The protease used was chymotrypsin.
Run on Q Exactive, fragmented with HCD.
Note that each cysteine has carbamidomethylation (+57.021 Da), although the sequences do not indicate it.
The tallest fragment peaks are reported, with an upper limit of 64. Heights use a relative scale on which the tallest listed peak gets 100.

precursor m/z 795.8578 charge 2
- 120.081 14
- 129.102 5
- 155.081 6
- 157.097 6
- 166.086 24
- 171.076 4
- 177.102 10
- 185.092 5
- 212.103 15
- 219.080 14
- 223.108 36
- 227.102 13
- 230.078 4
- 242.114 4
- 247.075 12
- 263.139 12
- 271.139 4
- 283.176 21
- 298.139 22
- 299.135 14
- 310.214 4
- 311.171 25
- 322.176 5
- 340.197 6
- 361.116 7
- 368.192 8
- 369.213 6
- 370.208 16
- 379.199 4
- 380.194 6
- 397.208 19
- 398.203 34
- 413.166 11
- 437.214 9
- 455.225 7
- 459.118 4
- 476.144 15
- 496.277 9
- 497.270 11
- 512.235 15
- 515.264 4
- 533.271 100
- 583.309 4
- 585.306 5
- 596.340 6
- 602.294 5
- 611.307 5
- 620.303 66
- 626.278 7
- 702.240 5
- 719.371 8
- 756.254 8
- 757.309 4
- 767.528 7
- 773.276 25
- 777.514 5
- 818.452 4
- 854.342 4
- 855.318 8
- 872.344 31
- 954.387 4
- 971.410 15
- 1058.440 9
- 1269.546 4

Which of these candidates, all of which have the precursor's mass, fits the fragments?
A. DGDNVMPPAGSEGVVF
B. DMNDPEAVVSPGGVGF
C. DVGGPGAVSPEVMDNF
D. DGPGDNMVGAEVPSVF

Answer: B (DMNDPEAVVSPGGVGF).

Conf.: very strong
Annotation: 120.081 is F immonium, 129.102 is int(GV-CO), 155.081 is int(PG), 157.097 is int(GV), 166.086 is y1, 185.092 is int(SP), 212.103 is int(PGG), 219.080 is a2, 223.108 is y2, 227.102 is int(PE), 230.078 is int(ND), 242.114 is int(SPG), 247.075 is b2, 271.139 is int(GGVG), 298.139 is int(PEA), 299.135 is int(SPGG), 311.171 is int(PGGV), 322.176 is y3, 361.116 is b3, 368.192 is int(PGGVG), 379.199 is y4, 397.208 is int(PEAV), 413.166 is int(DPEA), 459.118 is b4-NH3, 476.144 is b4, 496.277 is int(PEAVV), 533.271 is y6, 583.309 is int(PEAVVS), 602.294 is y7-H2O, 620.303 is y7, 702.240 is b6, 719.371 is y8, 756.254 is b7-NH3, 773.276 is b7, 854.342 is b8-H2O, 855.318 is b8-NH3, 872.344 is b8, 954.387 is b9-NH3, 971.410 is b9, 1058.440 is b10, 1269.546 is b13